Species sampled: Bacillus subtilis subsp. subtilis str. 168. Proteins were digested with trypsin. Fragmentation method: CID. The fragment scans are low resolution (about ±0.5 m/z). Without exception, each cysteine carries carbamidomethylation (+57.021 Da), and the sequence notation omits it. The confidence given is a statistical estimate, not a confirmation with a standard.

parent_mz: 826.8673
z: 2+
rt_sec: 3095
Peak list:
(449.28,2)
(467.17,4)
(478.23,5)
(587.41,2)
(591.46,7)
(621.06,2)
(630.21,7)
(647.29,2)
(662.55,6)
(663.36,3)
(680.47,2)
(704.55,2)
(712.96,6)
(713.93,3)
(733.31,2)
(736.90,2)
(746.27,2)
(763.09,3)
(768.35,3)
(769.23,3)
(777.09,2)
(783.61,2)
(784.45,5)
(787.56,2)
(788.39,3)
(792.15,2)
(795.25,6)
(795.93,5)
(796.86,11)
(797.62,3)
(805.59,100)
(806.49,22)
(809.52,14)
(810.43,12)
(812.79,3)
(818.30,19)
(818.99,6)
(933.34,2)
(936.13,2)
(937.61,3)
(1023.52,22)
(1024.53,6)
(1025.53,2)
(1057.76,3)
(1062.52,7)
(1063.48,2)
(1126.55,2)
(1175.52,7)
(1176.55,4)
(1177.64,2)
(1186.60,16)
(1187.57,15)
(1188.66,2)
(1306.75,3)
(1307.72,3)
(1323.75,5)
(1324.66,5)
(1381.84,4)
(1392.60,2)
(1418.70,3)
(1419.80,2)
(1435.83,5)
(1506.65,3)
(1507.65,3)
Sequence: [+43.0058]-GQTHYSSEEIMEAK
Confidence: 0.85
Also possible: something else (confidence 0.15)
Modified residues: carbamylation on the N-terminus | Calculated mass: 1651.7148 Da | Bond coverage: 10 of 13 | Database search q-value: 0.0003 | Source protein: Glutamate 5-kinase 1 (proB, P39820) | Residues: 326-339 | Neutral mass: 1651.720 Da | Order taken from the database: S6-E8, M11-E12
Ion assignments:
ion	m/z
b4-H2O	449.28
b4	467.17
y4	478.23
y5	591.46
b5	630.21
y11++	662.55
y12++	712.96
y13++	777.09
b8	933.34
y9	1023.52
y9 isotope	1024.53
b9	1062.52
b9 isotope	1063.48
b10	1175.52
b10 isotope	1176.55
y10	1186.60
y11	1323.75
y11 isotope	1324.66
b12-NH3	1418.70
b12-NH3 isotope	1419.80
b12	1435.83
b13	1506.65
b13 isotope	1507.65